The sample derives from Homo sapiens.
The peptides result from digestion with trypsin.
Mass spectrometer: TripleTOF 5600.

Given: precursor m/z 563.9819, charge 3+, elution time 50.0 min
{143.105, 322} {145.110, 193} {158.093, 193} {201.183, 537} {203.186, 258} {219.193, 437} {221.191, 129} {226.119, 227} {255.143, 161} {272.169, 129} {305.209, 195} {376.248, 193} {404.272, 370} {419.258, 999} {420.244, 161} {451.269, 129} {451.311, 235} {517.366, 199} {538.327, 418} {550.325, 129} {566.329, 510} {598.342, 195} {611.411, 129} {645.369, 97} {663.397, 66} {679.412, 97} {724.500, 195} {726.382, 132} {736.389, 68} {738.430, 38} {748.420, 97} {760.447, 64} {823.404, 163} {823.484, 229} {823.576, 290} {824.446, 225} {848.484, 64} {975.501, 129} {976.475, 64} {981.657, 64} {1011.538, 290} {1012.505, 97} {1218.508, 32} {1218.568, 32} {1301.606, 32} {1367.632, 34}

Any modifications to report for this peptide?
Modified: yes (an iTRAQ 8-plex tag on the N-terminus).

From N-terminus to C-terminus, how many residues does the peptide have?
Residue count: 11.

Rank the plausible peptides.
[+304.2054]-NFLSTPQFLYR - near certain

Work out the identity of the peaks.
- 451.269: y3
- 598.342: y4
- 1011.538: y8
- 419.258: b1
- 566.329: b2
- 679.412: b3
- 158.093: y1-NH3
- 748.420: b4-H2O
- 538.327: a2

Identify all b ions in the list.
b1, b2 and b3.